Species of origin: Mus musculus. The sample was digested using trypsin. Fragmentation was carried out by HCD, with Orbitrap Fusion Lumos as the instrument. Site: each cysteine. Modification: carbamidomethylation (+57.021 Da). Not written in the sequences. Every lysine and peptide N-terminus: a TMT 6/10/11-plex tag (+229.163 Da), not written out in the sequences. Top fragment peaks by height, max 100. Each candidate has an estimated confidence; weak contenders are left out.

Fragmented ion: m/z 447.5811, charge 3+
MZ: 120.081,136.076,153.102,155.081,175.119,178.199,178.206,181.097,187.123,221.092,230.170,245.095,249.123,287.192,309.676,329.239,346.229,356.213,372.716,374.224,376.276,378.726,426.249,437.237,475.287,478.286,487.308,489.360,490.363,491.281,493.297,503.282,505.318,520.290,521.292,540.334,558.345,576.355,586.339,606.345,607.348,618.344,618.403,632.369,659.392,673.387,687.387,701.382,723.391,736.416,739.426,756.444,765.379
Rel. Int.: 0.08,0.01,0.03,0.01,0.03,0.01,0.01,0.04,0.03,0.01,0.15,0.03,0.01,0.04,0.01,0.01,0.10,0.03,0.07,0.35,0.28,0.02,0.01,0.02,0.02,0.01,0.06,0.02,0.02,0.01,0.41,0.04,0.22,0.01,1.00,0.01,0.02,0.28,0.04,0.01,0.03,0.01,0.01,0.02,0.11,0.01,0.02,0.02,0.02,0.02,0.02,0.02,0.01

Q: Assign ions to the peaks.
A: 376.276 (y1 +K), 505.318 (y2 +E), 576.355 (y3 +A), 723.391 (y4 +M(ox)), 287.192 (b1 +G), 374.224 (b2 +S), 521.292 (b3 +F), 618.344 (b4 +P), 765.379 (b5 +M(ox)), 487.308 (y2-H2O), 558.345 (y3-H2O), 659.392 (y4-CH4SO), 756.444 (y5-CH4SO), 356.213 (b2-H2O), 503.282 (b3-H2O), 701.382 (b5-CH4SO), 346.229 (a2), 493.297 (a3), 426.249 (p-CH4SO+++), 245.095 (internal-PM(ox)), 120.081 (immonium F), 230.170 (tag ion)

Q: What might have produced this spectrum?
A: GSFPM(ox)AEK
Est. probability: 0.99

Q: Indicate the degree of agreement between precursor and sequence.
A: +0.2 ppm, based on a calculated m/z of 447.5810.